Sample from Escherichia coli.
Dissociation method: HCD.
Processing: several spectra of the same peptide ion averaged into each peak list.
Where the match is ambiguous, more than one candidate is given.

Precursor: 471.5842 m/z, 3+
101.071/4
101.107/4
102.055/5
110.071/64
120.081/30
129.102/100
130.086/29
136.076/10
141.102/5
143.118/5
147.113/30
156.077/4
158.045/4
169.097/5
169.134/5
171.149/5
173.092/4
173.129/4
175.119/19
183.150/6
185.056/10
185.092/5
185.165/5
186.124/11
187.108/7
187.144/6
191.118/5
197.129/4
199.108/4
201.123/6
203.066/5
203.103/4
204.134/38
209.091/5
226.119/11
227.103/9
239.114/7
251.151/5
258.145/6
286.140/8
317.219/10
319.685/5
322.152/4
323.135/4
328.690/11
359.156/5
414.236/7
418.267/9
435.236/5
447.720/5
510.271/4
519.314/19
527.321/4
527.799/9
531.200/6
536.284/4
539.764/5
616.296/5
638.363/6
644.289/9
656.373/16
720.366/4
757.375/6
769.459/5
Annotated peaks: 147.113 y1 +K, 204.134 y2 +G, 317.219 y3 +I, 418.267 y4 +T, 519.314 y5 +T, 656.373 y6 +H, 328.690 y6^2+, 769.459 y7 +I, 527.799 y10^2+ +N(deam)GI, 359.156 b3 +N(deam)DK, 531.200 b5 +N(deam)G, 644.289 b6 +I, 757.375 b7 +I, 447.720 b8^2+ +H, 129.102 y1-H2O, 130.086 y1-NH3, 186.124 y2-H2O, 187.108 y2-NH3, 201.123 y4-NH3^2+, 638.363 y6-H2O, 319.685 y6-H2O^2+, 539.764 b10-H2O^2+, 203.066 a2, 616.296 a6, 185.092 internal TT-H2O, 203.103 internal TT, 239.114 internal HT, 251.151 internal IH, 286.140 internal N(deam)GI, 414.236 internal KN(deam)GI, 101.107 immonium K, 110.071 immonium H
Likeliest peptide: N(deam)DKN(deam)GIIHTTIGK
Certainty: 0.99
Mods: deamidation on N1 and deamidation on N4
Chemical formula: C60H101N17O22
Share of listed intensity explained: 68%
Protein: Large ribosomal subunit protein uL1 (rplA, P0A7L0)
Protein positions: 165-177
Taxon: Escherichia coli
Stretches of unproven order: N1-K3, N4-G5